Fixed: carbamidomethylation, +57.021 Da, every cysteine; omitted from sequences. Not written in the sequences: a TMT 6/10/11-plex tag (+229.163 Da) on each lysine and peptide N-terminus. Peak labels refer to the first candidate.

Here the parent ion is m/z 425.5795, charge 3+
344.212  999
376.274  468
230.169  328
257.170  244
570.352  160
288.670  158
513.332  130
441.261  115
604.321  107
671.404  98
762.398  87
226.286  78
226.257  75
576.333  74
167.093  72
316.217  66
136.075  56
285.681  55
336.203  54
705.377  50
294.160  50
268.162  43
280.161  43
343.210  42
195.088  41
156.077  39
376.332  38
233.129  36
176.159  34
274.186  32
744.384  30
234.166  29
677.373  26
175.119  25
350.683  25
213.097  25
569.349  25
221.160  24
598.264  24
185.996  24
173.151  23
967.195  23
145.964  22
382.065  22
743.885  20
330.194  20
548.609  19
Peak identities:
136.08: imm Y
167.09: int GH-CO
195.09: int GH
230.17: whole tag
257.17: y2++
285.68: y3++
316.22: a1
336.20: y4++
344.21: b1
376.27: y1
441.26: b2
513.33: y2
570.35: y3
576.33: a3
604.32: b3
671.40: y4
705.38: b4
744.38: b5-H2O
762.40: b5
Peptide call: NPYTGHK (prob. 0.99)
Modifications: only the fixed ones
Elemental formula: C52[13C]8H93N13[15N]2O15
Precursor error: -1.4 ppm
Share of listed intensity explained: 76%
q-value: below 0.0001
Observed mass: 1273.717 Da

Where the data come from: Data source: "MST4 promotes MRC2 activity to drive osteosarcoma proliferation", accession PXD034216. Sample origin: Homo sapiens. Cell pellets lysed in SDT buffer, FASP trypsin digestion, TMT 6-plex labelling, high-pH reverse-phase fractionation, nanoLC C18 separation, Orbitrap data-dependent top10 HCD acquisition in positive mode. Sample details: strain: SaOS-2; material: osteosarcoma cells; tmt mix: MST4 overexpression and empty vector control, three replicates each. Cleaved with trypsin. The instrument in this experiment was Orbitrap Fusion; ions were fragmented by HCD.